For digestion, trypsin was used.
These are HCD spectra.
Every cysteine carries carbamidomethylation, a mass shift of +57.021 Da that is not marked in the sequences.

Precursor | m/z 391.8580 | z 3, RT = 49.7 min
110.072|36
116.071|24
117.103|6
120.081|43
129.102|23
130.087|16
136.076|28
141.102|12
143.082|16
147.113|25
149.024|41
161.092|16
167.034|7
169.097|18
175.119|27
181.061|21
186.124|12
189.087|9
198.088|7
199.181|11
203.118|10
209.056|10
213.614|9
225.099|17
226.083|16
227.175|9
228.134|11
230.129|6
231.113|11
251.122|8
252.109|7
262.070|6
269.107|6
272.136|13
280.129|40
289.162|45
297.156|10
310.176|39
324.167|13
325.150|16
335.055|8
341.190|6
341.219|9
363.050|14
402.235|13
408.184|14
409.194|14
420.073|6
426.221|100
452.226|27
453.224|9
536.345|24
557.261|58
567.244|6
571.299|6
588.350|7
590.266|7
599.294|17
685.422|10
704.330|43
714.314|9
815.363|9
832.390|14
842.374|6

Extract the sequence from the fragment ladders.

At charge 3+, a precursor m/z of 391.8580 gives a neutral mass of 1172.552 Da.

y ions, from the C-terminus, starting at water plus a proton (19.018):
y1 175.119: +156.101 = R
y2 289.162: +114.043 = N
y3 426.221: +137.059 = H
y4 557.261: +131.040 = M
y5 704.330: +147.069 = F
y6 832.390: +128.060 = Q
Remainder from the last y ion to MH+: 341.17 = a gap, not read here

Putting the steps together: <341.17>QFMHNR. This is not a full sequence.

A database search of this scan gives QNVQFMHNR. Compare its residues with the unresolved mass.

341.17 = QNV (calculated 341.170)
Calculated mass 1172.551 Da; observed 1172.552 Da.

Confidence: 99%
Annotation: 110.07 imm(H); 120.08 imm(F); 175.12 y1; 213.61 y3 2+; 225.10 b2-H2O; 226.08 b2-NH3; 228.13 internal VQ; 252.11 internal HN; 269.11 internal MH; 272.14 y2-NH3; 289.16 y2; 324.17 b3-H2O; 325.15 b3-NH3; 408.18 y6-NH3 2+; 409.19 y3-NH3; 426.22 y3; 452.23 b4-H2O; 557.26 y4; 599.29 b5-H2O; 704.33 y5; 815.36 y6-NH3; 832.39 y6